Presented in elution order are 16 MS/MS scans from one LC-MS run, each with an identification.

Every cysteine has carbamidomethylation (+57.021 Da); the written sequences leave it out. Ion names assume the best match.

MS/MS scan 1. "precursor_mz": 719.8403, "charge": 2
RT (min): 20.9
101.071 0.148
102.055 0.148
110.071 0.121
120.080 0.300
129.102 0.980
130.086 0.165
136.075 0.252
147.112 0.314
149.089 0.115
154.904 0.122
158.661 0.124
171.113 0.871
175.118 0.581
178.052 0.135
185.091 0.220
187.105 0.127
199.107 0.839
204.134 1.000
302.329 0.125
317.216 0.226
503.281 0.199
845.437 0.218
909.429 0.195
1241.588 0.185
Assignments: y1 +K at 147.11, y2 +G at 204.13, y3 +I at 317.22, y5 +AD at 503.28, y9 at 909.43, b2 +TP at 199.11, y1-H2O at 129.10, y1-NH3 at 130.09, y2-NH3 at 187.11, y9-CH4SO at 845.44, a2 at 171.11, imm(E) at 102.06
Best hit: TPTTETM(ox)SAADIGK
Estimated confidence: 90%

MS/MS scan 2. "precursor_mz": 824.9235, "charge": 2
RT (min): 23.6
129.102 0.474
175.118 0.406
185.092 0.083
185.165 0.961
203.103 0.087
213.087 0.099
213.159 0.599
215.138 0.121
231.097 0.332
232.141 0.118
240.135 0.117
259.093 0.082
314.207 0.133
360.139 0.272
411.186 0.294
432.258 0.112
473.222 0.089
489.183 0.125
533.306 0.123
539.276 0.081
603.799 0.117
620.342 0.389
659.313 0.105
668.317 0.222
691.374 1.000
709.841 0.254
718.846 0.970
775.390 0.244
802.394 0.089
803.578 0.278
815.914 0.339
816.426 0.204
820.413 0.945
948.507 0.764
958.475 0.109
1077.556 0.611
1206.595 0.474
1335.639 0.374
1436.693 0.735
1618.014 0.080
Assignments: y1 +R at 175.12, y2 +G at 232.14, y4 +SI at 432.26, y5 +T at 533.31, y6 +S at 620.34, y7 +A at 691.37, y8 +E at 820.41, y9 +K at 948.51, y10 +E at 1077.56, y10 2+ at 539.28, y11 +E at 1206.60, y11 2+ at 603.80, y12 +E at 1335.64, y12 2+ at 668.32, y13 +T at 1436.69, y13 2+ at 718.85, y14 2+ +I at 775.39, b2 +VI at 213.16, b3 +T at 314.21, b8 at 958.48, y8-H2O at 802.39, y12-H2O 2+ at 659.31, y13-H2O 2+ at 709.84, a2 at 185.17, precursor-H2O 2+ at 815.91, internal TE-CO at 203.10, internal TE-H2O at 213.09, internal IT at 215.14, internal TE at 231.10, internal EE at 259.09, internal TEE at 360.14, internal ITEE at 473.22, internal TEEE at 489.18
Best hit: VITEEEKEASTSIGR
Estimated confidence: 99%

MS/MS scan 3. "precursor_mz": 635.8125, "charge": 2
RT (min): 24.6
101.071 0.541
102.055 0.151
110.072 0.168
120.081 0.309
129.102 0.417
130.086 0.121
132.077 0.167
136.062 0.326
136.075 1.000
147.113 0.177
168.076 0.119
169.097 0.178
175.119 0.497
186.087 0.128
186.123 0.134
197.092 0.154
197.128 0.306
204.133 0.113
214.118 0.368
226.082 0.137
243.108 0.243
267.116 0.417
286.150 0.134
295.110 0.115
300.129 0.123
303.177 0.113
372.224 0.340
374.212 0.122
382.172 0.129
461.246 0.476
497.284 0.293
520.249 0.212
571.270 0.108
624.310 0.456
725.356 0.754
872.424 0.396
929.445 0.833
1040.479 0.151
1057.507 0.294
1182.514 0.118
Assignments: y1 +R at 175.12, y2 +Q at 303.18, y3 +A at 374.21, y4 +S at 461.25, y5 +Y at 624.31, y6 +T at 725.36, y7 +F at 872.42, y8 +G at 929.45, y9 +Q at 1057.51, b2 +VN at 214.12, y2-NH3 at 286.15, y9-NH3 at 1040.48, y9-H2O 2+ at 520.25, b2-NH3 at 197.09, b4-NH3 at 382.17, a2 at 186.12, internal QG at 186.09, internal NQ at 243.11, internal NQG at 300.13, imm(Q) at 101.07, imm(F) at 120.08, imm(Y) at 136.08
Best hit: VNQGFTYSAQR
Estimated confidence: 99%

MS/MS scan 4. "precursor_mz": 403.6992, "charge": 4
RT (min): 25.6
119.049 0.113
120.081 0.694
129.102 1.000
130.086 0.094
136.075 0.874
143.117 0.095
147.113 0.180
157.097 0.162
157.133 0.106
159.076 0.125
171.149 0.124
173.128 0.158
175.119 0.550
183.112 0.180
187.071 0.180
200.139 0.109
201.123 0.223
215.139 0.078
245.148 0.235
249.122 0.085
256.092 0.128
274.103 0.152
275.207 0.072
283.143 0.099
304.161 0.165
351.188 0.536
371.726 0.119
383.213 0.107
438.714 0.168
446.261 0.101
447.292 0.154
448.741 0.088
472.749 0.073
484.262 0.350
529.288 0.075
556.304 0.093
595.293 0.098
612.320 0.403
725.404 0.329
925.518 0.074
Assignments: y1 +R at 175.12, y4 2+ +SAR at 245.15, y6 2+ +PD at 351.19, y8 2+ +KD at 472.75, y9 2+ +L at 529.29, a2 at 283.14, internal DSA-H2O at 256.09, internal DSA at 274.10, imm(F) at 120.08, imm(Y) at 136.08
Best hit: YFEDLKDPDSARR
Estimated confidence: 90%
Probable co-eluting peptide: VGESLLQTAHR [z=3] - b2 at 157.10, y3 at 383.21, y4 at 484.26, y5 at 612.32, y6 at 725.40, y8 at 925.52

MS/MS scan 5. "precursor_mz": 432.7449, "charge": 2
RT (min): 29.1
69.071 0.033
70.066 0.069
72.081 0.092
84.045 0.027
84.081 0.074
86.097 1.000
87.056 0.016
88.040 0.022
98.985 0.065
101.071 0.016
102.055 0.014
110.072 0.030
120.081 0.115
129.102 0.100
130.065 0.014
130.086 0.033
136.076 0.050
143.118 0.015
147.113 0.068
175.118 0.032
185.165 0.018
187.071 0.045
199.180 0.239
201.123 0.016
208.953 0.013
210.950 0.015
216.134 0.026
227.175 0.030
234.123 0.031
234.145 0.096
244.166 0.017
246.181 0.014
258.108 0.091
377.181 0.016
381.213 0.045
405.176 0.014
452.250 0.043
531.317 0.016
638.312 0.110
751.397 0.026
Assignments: y1 +K at 147.11, y2 +S at 234.15, y3 +F at 381.21, y4 +A at 452.25, y6 +GE at 638.31, y7 +I at 751.40, b2 +II at 227.18, y1-H2O at 129.10, y1-NH3 at 130.09, y2-H2O at 216.13, a2 at 199.18, internal GE at 187.07, internal GEA at 258.11, internal GEAF at 405.18, imm(E-H2O) at 84.05, imm(K-NH3) at 84.08, imm(L/I) at 86.10, imm(E) at 102.06, imm(F) at 120.08
Best hit: IIGEAFSK
Estimated confidence: 99%

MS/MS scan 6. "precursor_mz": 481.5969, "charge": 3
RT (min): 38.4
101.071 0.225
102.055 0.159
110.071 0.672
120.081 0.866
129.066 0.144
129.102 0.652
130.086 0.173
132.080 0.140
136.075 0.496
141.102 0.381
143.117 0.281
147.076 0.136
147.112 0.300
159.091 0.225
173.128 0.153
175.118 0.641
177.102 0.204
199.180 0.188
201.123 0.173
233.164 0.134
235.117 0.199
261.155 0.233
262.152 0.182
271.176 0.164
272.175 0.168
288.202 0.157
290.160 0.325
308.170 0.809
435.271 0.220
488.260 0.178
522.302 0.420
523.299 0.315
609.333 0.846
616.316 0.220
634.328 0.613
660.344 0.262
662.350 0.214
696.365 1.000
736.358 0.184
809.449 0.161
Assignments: y1 +R at 175.12, y2 +L at 288.20, y3 +F at 435.27, y4 +S at 522.30, y5 +S at 609.33, y6 +S at 696.37, y7 +I at 809.45, b3 +GIH at 308.17, b6 +PTQ at 634.33, y2-NH3 at 271.18, b3-H2O at 290.16, b5-H2O at 488.26, b6-H2O at 616.32, a2 at 143.12, internal IS-CO at 173.13, internal IS at 201.12, internal HP at 235.12, imm(Q) at 101.07, imm(H) at 110.07, imm(F) at 120.08
Best hit: GIHPTQISSSFLR
Estimated confidence: 99%

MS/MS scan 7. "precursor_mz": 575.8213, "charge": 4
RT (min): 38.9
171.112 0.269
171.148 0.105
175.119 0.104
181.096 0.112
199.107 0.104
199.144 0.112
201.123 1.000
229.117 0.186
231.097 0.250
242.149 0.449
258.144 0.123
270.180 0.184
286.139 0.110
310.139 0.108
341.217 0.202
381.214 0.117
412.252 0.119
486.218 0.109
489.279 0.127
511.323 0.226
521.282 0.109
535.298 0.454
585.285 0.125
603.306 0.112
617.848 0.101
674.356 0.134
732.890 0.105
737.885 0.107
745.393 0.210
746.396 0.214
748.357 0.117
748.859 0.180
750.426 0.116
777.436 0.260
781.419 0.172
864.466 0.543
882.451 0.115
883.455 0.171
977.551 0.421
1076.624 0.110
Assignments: y5 at 535.30, y8 +GGK at 777.44, y9 +S at 864.47, y10 +L at 977.55, y10 2+ at 489.28, y11 +V at 1076.62, y13 2+ +SA at 617.85, y15 2+ +TE at 732.89, y16 2+ +P at 781.42, y16 3+ at 521.28, b2 +LQ at 242.15, b3 +V at 341.22, b5 +VA at 511.32, internal VA at 171.11, internal VV-CO at 171.15, internal PT-H2O at 181.10, internal PT at 199.11, internal VV at 199.14, internal LS at 201.12, internal VE at 229.12, internal TE at 231.10, internal SAV at 258.14, internal VVA at 270.18, internal PTESA at 486.22, internal PTESAV at 585.29
Best hit: LQVVAVEPTESAVLSGGKPGPHK
Estimated confidence: 99%

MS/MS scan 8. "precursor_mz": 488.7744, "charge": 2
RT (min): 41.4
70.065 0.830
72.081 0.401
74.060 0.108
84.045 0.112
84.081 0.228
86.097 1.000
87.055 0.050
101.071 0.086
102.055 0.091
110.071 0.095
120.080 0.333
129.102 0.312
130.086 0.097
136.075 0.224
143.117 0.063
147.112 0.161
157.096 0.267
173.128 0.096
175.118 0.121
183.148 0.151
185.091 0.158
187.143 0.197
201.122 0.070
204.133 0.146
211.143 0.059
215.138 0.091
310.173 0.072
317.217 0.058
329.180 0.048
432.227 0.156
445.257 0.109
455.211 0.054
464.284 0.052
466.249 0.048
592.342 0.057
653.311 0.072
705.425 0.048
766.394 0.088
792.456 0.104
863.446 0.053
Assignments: y1 +K at 147.11, y2 +G at 204.13, y3 +L at 317.22, y4 +F at 464.28, y5 +Q at 592.34, y6 +I at 705.43, y7 +S at 792.46, y8 2+ +P at 445.26, b2 +SP at 185.09, y1-H2O at 129.10, y1-NH3 at 130.09, a2 at 157.10, internal SI-CO at 173.13, internal SI at 201.12, internal SIQ at 329.18, imm(P) at 70.07, imm(Q-NH3) at 84.05, imm(K-NH3) at 84.08, imm(L/I) at 86.10, imm(Q) at 101.07, imm(F) at 120.08
Best hit: SPSIQFLGK
Estimated confidence: 90%

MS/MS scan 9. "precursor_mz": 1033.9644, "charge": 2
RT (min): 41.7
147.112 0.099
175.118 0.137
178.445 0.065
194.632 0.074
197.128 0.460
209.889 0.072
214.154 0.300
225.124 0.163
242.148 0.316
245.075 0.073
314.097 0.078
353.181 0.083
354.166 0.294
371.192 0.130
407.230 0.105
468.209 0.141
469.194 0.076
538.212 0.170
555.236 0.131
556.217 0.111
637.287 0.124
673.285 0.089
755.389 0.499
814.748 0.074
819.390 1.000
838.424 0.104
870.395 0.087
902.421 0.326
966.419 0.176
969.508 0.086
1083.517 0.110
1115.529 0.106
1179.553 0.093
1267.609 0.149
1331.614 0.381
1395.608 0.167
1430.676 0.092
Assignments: y1 +K at 147.11, y3 +M(ox)I at 407.23, y7 at 819.39, y8 +M(ox) at 966.42, y12 at 1395.61, b2 +QL at 242.15, b3 +E at 371.19, y7-CH4SO at 755.39, y8-CH4SO at 902.42, y10-CH4SO at 1115.53, y12-CH4SO at 1331.61, y13-CH4SO at 1430.68, b2-NH3 at 225.12, b3-H2O at 353.18, b3-NH3 at 354.17, b4-H2O at 468.21, b4-NH3 at 469.19, b5-H2O at 555.24, b5-NH3 at 556.22, a2 at 214.15, internal ED at 245.08, internal PAEDM(ox)I at 673.29
Best hit: QLEDSVTDNVM(ox)PAEDM(ox)IK
Estimated confidence: 90%

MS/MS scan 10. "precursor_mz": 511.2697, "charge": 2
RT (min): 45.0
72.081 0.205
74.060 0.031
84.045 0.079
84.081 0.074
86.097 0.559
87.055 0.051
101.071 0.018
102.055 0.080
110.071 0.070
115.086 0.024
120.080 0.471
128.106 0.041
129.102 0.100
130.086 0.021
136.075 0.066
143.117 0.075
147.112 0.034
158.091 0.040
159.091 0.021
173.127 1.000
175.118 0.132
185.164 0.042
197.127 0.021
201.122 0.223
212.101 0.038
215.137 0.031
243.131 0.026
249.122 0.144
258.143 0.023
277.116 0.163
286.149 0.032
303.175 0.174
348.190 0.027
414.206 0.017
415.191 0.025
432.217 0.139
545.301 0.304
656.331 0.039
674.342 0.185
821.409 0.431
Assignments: y1 +R at 175.12, y3 +GA at 303.18, y4 +E at 432.22, y5 +I at 545.30, y6 +E at 674.34, y7 +F at 821.41, b2 +SI at 201.12, b3 +F at 348.19, y1-NH3 at 158.09, y3-NH3 at 286.15, y4-H2O at 414.21, y4-NH3 at 415.19, y6-H2O at 656.33, a2 at 173.13, internal EI-CO at 215.14, internal EI at 243.13, internal FE-CO at 249.12, internal FE at 277.12, imm(E-H2O) at 84.05, imm(L/I) at 86.10, imm(E) at 102.06, imm(F) at 120.08
Best hit: SIFEIEGAR
Estimated confidence: 99%

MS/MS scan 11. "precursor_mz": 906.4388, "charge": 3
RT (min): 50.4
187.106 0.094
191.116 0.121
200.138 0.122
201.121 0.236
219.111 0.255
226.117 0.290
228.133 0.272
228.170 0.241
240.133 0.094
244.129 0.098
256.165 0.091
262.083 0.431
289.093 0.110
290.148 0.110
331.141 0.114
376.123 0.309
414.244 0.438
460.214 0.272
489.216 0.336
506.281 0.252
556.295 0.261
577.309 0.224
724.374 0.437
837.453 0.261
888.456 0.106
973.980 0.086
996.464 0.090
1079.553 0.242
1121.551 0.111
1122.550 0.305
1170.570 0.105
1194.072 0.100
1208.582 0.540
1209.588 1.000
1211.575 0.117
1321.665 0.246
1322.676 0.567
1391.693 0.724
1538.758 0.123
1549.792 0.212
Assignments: y4 at 414.24, y5 +Y at 577.31, y6 +F at 724.37, y7 +L at 837.45, y9 +NQ at 1079.55, y12 +PSQ at 1391.69, y13 +F at 1538.76, y21 2+ at 1194.07, b3 +VAC at 331.14, internal PAA at 240.13, internal ACG at 289.09, internal FPSQ at 460.21
Best hit: VACGANEAYDKFPSQNQLFYPAAR
Estimated confidence: 90%

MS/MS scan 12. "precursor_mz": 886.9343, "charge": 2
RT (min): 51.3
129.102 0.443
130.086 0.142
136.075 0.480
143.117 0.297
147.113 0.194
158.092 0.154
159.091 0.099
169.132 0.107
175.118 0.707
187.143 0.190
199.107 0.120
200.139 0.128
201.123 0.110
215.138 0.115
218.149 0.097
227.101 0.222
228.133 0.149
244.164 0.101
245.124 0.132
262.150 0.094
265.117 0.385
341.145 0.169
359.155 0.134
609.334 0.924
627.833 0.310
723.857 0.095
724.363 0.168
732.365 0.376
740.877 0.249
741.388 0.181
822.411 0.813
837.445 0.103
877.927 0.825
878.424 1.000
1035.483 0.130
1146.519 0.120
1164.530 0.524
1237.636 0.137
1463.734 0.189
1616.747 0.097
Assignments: y1 +R at 175.12, y2 +S at 262.15, y5 +YAL at 609.33, y6 +D at 724.36, y7 +L at 837.45, y10 2+ +NFR at 627.83, y12 2+ +PE at 740.88, y13 2+ +Y at 822.41, b9 at 1164.53, y1-NH3 at 158.09, y2-NH3 at 245.12, y10-NH3 at 1237.64, y12-NH3 at 1463.73, y12-NH3 2+ at 732.37, b9-H2O at 1146.52, a2 at 265.12, precursor-H2O 2+ at 877.93, precursor-NH3 2+ at 878.42, internal PE-CO at 199.11, internal LS at 201.12, internal PE at 227.10, internal PEN at 341.15, imm(Y) at 136.08
Best hit: EYPENFRLDYALSR
Estimated confidence: 99%

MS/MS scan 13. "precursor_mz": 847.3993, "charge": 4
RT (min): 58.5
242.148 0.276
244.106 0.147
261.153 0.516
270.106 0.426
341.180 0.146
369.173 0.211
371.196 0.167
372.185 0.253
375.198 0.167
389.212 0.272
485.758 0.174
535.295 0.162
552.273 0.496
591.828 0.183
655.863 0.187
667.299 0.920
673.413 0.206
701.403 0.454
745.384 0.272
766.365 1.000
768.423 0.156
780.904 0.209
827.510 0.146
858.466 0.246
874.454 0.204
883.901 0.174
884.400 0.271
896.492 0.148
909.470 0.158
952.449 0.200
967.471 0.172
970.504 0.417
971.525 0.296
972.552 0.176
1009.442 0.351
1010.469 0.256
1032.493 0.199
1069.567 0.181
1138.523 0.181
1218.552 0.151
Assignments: y2 +NK at 261.15, y3 +Q at 389.21, y4 +Y at 552.27, y5 +D at 667.30, y6 +V at 766.37, y7 +W at 952.45, y9 +EG at 1138.52, b6 at 701.40, b9 +PGD at 970.50, b9 2+ at 485.76, b10 +V at 1069.57, b10 2+ at 535.30, b11 2+ +L at 591.83, b13 2+ +GA at 655.86, b15 2+ +SY at 780.90, b17 2+ +WA at 909.47, y3-NH3 at 372.19, a6 at 673.41, internal LGA at 242.15, internal GW at 244.11, internal PGD at 270.11, internal VPGD at 369.17
Best hit: KRPGYVPGDVLGASYWADNSDEGWVDYQNK
Estimated confidence: 90%

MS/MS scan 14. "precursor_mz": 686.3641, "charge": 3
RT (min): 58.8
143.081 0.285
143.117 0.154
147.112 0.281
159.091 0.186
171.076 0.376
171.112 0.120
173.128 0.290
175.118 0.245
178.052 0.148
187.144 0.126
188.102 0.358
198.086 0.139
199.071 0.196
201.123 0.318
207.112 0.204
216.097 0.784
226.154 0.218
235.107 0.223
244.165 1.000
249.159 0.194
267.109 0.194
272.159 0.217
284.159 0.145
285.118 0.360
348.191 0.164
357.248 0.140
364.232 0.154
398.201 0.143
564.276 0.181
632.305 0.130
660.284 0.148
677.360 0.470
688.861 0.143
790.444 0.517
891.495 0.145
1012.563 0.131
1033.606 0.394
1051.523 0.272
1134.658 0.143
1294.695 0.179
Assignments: y1 +K at 147.11, y2 +P at 244.17, y3 +I at 357.25, y9 at 1033.61, y10 +T at 1134.66, b2 +NT at 216.10, y2-H2O at 226.15, b2-H2O at 198.09, b2-NH3 at 199.07, b3-H2O at 285.12, b4-H2O at 398.20, b6-H2O at 632.31, a2 at 188.10, internal SL-CO at 173.13, internal SL at 201.12, internal AY-CO at 207.11, internal AY at 235.11, internal SLA at 272.16, internal LAY at 348.19, internal LHL at 364.23, internal PTDLH at 564.28, internal PTDLHL at 677.36
Best hit: NTSLAYLCTPTDLHLIPK
Estimated confidence: 90%

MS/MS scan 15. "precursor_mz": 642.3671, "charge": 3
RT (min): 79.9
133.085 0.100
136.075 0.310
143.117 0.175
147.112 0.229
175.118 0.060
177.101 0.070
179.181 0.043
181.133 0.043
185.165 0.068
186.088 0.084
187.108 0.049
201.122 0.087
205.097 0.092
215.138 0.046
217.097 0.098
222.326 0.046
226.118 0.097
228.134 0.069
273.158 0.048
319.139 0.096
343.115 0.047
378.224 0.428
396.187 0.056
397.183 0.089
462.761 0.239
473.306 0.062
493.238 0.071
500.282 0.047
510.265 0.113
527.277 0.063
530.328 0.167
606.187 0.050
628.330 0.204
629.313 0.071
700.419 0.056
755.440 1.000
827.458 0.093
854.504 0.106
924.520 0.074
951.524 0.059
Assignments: y1 +K at 147.11, y4 +NLV at 473.31, y5 +G at 530.33, y7 +PQ at 755.44, y7 2+ at 378.22, y8 +V at 854.50, b2 +GF at 205.10, b3 +N at 319.14, a2 at 177.10, internal QG at 186.09, internal PQ at 226.12, internal NL at 228.13, internal PQGN at 397.18, internal PQGNL at 510.27
Best hit: GFNLLELAGGVVPQGNLVK
Estimated confidence: 90%

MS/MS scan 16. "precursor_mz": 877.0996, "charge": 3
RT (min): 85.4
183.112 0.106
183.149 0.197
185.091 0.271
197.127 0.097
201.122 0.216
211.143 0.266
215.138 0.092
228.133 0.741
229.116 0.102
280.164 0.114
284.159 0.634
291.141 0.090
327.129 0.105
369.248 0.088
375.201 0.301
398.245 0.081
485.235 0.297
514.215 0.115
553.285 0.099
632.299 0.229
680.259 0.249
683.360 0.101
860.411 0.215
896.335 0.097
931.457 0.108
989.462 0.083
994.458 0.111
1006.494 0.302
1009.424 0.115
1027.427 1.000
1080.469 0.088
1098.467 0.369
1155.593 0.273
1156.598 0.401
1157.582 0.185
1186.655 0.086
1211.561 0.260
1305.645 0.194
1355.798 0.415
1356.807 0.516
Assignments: y4 at 485.24, y9 at 1027.43, y9 2+ at 514.22, y10 +A at 1098.47, y11 +L at 1211.56, b2 +LN at 228.13, b3 +F at 375.20, b9 at 1006.49, b12 +VEA at 1305.65, y9-H2O at 1009.42, b9-NH3 at 989.46, internal VE-CO at 201.12, internal VE at 229.12, internal PND at 327.13, internal ALLA at 369.25, internal PFTSAQ at 632.30, internal PNDSEH at 680.26
Best hit: LNFPFTSAQVEALLAPNDSEHSEL
Estimated confidence: 90%

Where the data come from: The sample originates from Phaeodactylum tricornutum. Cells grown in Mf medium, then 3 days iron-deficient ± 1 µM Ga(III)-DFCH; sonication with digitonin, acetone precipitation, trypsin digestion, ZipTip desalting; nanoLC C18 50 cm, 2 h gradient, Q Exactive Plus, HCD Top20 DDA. The sample: material: cells. The proteins were cleaved with trypsin. Tandem mass spectra were obtained on Q Exactive Plus.